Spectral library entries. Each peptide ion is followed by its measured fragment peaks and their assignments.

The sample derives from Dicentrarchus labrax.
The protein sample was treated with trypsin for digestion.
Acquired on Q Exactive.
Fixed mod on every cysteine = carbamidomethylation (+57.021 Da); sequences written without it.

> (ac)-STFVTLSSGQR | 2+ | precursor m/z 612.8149
86.097;26 (imm L/I)
101.071;6 (imm Q)
110.072;8
120.081;100 (imm F)
129.102;3
136.076;12
141.102;4
169.097;4
175.119;16 (y1+)
187.144;33
195.076;8
199.108;6
201.123;5 (int(VT))
213.087;25 (b2-H2O+)
215.139;5
219.149;6 (int(FV-CO))
221.128;10 (int(TF-CO))
223.155;5
227.102;5
231.097;12 (b2+)
247.144;3 (int(FV))
249.123;6 (int(TF))
251.150;4
262.118;3
283.144;3
284.124;5
303.177;3 (y2+)
312.177;3
314.150;14
330.180;5 (int(TFV-H2O))
332.160;10
342.144;9
348.191;3 (int(TFV))
350.171;15 (a3+)
360.155;33 (b3-H2O+)
360.198;10 (y3+)
378.165;36 (b3+)
430.206;5 (y4-NH3+)
431.230;3
447.230;21 (y4+)
477.234;9 (b4+)
482.283;11
506.224;4
516.209;3
516.252;3 (y5-H2O+)
517.238;3 (y5-NH3+)
534.220;5
534.262;51 (y5+)
542.259;3
560.271;11 (b5-H2O+)
578.281;6 (b5+)
629.351;15
647.347;32 (y6+)
704.368;4
728.419;3
730.382;4 (y7-H2O+)
731.370;3 (y7-NH3+)
748.394;97 (y7+)
815.451;3
829.452;3 (y8-H2O+)
842.374;4
847.462;35 (y8+)
973.520;7
994.531;4 (y9+)
Match confidence: 0.99

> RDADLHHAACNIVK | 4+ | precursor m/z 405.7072
113.443;10
116.017;12
120.081;11
125.716;8
129.103;100 (y1-H2O+)
130.087;50 (y1-NH3+)
133.044;29 (imm C(cam))
136.076;22
144.568;11
147.113;78 (y1+)
152.756;10
175.120;24
178.321;9
185.166;14
196.772;15
200.140;12
232.141;13
246.182;27 (y2+)
272.137;16 (b2+)
275.124;10 (int(HH))
343.175;10 (b3+)
388.085;11
409.208;30
423.206;34 (b7++)
442.721;10
442.750;12
458.201;63 (b4+)
458.725;27 (b8++)
494.243;23 (b9++)
528.756;11
561.338;24
666.698;10
680.349;11 (a6+)
708.343;93 (b6+)
717.998;11
760.507;10
Match confidence: 0.99

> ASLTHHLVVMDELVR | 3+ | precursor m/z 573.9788
120.081;19
129.102;8
131.082;17 (a2+)
136.076;9
141.102;10
155.118;9
159.076;17 (b2+)
171.149;7
173.129;11 (int(SL-CO))
175.119;43 (y1+)
185.165;8
201.123;11 (int(SL))
203.121;10
215.139;7 (int(LT))
217.082;16 (int(DE-CO))
233.165;9
239.114;11 (int(TH))
245.077;25 (int(DE))
246.156;7
251.150;12 (int(HL))
254.150;10 (b3-H2O+)
257.161;8 (y2-NH3+)
261.160;7
274.187;7 (y2+)
275.125;10 (int(HH))
324.166;8 (b6++)
358.161;13 (int(DEL))
366.711;17
376.117;8 (int(MDE))
376.172;12 (int(THH))
380.708;27 (b7++)
387.271;26 (y3+)
416.245;22
430.243;17 (b8++)
489.202;7 (int(MDEL))
489.255;13 (int(LTHH))
498.304;8 (y4-H2O+)
510.268;11 (b5+)
516.314;56 (y4+)
561.277;13
576.290;7
602.343;8
605.834;11 (y10++)
619.331;19 (a6+)
629.315;10 (b6-H2O+)
631.341;81 (y5+)
647.326;57 (b6+)
686.394;8
689.371;10
690.320;10
701.419;7
746.387;7
757.432;8
760.408;29 (b7+)
762.381;100 (y6+)
791.367;33
859.479;21 (b8+)
861.449;96 (y7+)
888.469;16
904.449;12
958.545;9 (b9+)
960.518;52 (y8+)
1073.601;32 (y9+)
1210.662;23 (y10+)
Match confidence: 0.99

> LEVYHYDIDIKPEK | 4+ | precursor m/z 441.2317
129.102;100 (y1-H2O+)
130.065;6
130.086;23 (y1-NH3+)
132.081;5
136.076;49 (imm Y)
147.113;32 (y1+)
157.133;14
159.092;7
167.093;6
175.119;24
183.113;14
185.128;11
187.144;15
199.107;12
199.180;9
201.123;26
215.139;30 (a2+)
227.102;21
229.118;8
235.144;5
243.134;12 (b2+)
245.113;12
249.159;11
251.151;7 (y4++)
258.145;9 (y2-H2O+)
273.134;12
276.154;8 (y2+)
283.344;5
288.202;12
301.129;24
307.696;7 (y5++)
355.197;6 (y3-H2O+)
359.239;33
373.207;65 (y3+)
400.197;11 (int(VYH))
416.156;12 (int(HYD))
435.245;5
483.233;8
483.291;6 (y4-H2O+)
501.302;16 (y4+)
506.307;32
507.205;6 (int(YDID))
511.229;11
567.313;6
579.218;5 (int(YHYD))
614.386;9 (y5+)
618.339;6
619.340;7
629.826;6
644.267;14
695.352;6 (b11++)
696.354;16
729.414;12 (y6+)
732.424;10
767.395;14
768.389;5
789.318;15
807.331;8
808.331;9
869.484;7
906.398;6
920.411;6 (b7+)
1017.429;10
1035.436;5
Match confidence: 0.99

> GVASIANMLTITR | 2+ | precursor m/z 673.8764
101.072;7
102.056;5
104.053;7 (imm M)
110.072;18
120.081;23
129.102;57 (a2+)
130.086;5
136.076;15
143.118;8 (int(VA-CO))
147.113;12
157.097;48 (b2+)
157.134;4 (int(IA-CO))
159.077;12 (int(AS))
159.092;6
171.113;9 (int(VA))
173.129;16 (int(SI-CO))
175.119;19 (y1+)
183.113;10 (int(SI-H2O))
183.150;8
185.129;4 (int(IA))
185.165;6
186.088;4 (int(AN))
187.071;5
187.144;13 (int(LT-CO))
197.129;4 (int(LT-H2O))
199.181;5
200.103;4
201.123;9 (int(SI))
215.139;7 (int(LT))
217.083;4
221.129;5
225.160;6
226.119;6
228.135;21 (b3+)
229.155;18
246.126;6
254.150;14 (int(ASI-H2O))
258.145;6 (int(VAS))
262.140;4
270.145;5
272.160;7 (int(ASI))
276.167;8 (y2+)
296.198;7
297.156;27 (b4-H2O+)
311.172;8
315.166;12 (b4+)
339.203;9
365.219;5
382.245;7
389.251;7 (y3+)
410.239;9 (b5-H2O+)
490.299;30 (y4+)
546.325;6
603.383;31 (y5+)
734.423;17 (y6+)
845.488;4
848.466;49 (y7+)
902.480;6 (y8-NH3+)
919.503;100 (y8+)
930.473;5
1032.587;24 (y9+)
1119.620;18 (y10+)
1190.662;8 (y11+)
1191.662;8 (y11+ 13C)
Match confidence: 0.99